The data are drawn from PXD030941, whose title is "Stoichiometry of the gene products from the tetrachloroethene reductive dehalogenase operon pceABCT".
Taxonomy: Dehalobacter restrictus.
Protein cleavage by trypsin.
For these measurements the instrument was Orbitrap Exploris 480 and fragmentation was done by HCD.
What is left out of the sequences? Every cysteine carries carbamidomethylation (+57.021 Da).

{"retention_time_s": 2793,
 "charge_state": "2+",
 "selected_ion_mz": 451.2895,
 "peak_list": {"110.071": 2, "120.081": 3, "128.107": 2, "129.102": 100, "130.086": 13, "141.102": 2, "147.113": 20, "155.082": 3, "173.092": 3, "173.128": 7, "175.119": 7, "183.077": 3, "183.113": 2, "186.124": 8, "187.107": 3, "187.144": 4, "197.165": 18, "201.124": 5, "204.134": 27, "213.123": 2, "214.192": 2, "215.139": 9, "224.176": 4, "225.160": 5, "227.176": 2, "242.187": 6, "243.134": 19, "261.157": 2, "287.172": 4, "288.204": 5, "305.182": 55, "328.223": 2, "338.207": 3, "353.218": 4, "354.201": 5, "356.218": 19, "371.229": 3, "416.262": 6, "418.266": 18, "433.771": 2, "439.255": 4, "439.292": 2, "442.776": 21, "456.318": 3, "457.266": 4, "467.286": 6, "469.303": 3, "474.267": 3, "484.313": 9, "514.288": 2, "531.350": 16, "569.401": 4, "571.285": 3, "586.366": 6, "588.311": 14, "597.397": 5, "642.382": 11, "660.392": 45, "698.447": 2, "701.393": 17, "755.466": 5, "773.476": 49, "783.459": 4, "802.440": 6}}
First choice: KLELITGK (90%); else KIELLTGK (10%)
Modifications: none
Calculated mass: 900.5644 Da
Error: +0.0 ppm
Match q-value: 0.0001
Order not fixed by the main ion series: none
What each peak is, assuming the first: 147.113 y1; 204.134 y2; 305.182 y3; 418.266 y4; 531.350 y5; 660.392 y6; 773.476 y7; 242.187 b2; 371.229 b3; 484.313 b4; 597.397 b5; 698.447 b6; 755.466 b7; 129.102 y1-H2O; 130.086 y1-NH3; 186.124 y2-H2O; 187.107 y2-NH3; 287.172 y3-H2O; 201.124 y4-NH3^2; 642.382 y6-H2O; 224.176 b2-H2O; 225.160 b2-NH3; 353.218 b3-H2O; 354.201 b3-NH3; 467.286 b4-NH3; 214.192 a2; 456.318 a4; 569.401 a5; 442.776 parent-NH3^2; 187.144 int. IT-CO; 215.139 int. IT; 227.176 int. LI; 243.134 int. LE; 328.223 int. LIT; 338.207 int. LEL-H2O; 356.218 int. LEL; 457.266 int. ELIT; 469.303 int. LELI